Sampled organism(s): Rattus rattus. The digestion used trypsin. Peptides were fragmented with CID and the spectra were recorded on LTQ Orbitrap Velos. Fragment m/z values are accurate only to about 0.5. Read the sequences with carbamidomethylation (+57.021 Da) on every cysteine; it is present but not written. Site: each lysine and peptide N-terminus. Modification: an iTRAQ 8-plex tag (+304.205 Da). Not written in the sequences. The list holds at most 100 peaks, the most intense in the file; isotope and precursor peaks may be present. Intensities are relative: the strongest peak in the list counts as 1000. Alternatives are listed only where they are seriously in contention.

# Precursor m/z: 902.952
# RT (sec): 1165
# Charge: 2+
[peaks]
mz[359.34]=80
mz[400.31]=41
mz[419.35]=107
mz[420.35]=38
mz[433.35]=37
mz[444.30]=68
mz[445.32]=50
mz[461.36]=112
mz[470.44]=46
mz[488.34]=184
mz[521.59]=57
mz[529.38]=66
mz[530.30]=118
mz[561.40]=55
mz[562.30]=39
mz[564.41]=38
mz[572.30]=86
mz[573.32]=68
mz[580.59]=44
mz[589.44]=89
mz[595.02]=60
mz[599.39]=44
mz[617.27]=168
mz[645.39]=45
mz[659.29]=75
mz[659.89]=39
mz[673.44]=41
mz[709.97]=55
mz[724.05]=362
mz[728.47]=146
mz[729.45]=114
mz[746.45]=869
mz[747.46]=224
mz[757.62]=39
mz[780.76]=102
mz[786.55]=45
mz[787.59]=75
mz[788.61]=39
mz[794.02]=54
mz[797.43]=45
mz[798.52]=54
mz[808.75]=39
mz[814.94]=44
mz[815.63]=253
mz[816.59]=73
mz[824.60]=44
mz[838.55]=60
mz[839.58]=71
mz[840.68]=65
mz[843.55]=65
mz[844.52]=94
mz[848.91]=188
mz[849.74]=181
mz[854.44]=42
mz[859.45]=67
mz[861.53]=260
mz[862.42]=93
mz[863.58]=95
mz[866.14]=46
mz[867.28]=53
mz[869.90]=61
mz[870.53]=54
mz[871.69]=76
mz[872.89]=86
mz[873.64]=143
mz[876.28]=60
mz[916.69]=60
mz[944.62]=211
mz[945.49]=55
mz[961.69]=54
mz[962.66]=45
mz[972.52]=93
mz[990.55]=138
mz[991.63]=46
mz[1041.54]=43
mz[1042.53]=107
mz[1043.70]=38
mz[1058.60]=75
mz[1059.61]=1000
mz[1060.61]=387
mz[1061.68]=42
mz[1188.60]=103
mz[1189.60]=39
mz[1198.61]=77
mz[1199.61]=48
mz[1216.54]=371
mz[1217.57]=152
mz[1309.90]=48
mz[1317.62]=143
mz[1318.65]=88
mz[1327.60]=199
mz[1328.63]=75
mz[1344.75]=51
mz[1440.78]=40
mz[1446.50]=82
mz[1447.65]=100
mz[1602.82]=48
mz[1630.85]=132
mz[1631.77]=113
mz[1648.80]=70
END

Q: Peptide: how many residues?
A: It contains 12 residues.

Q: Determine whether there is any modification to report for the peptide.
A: None.

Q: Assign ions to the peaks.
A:
359.34 y3
433.35 a1
461.36 b1
488.34 y4
530.30 b6 2+
561.40 a2
572.30 b2-NH3
589.44 b2
599.39 y5-H2O
617.27 y5
724.05 b9 2+
728.47 y6-H2O
746.45 y6
747.46 y6 iso1
787.59 a4
797.43 b4-H2O
798.52 b4-NH3
815.63 b4
816.59 b4 iso1
844.52 y7-NH3
861.53 y7
862.42 y7 iso1
944.62 b5
945.49 b5 iso1
972.52 y8-H2O
990.55 y8
991.63 y8 iso1
1041.54 b6-H2O
1042.53 b6-NH3
1043.70 b6-NH3 iso1
1059.61 b6
1060.61 b6 iso1
1188.60 b7
1189.60 b7 iso1
1198.61 y10-H2O
1216.54 y10
1217.57 y10 iso1
1317.62 b8
1318.65 b8 iso1
1327.60 y11-NH3
1328.63 y11-NH3 iso1
1344.75 y11
1602.82 a11
1630.85 b11
1631.77 b11 iso1

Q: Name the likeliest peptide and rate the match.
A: RQPEEDEEELAR
Confidence: 0.99

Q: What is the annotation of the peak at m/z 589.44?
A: m/z: 589.44 | Ion: b2 | Description: the first 2 residues (RQ), charge 1+

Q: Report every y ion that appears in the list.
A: y3, y4, y5, y6, y7, y8, y10 and y11.

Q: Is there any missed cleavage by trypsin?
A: The count is 1, after R1.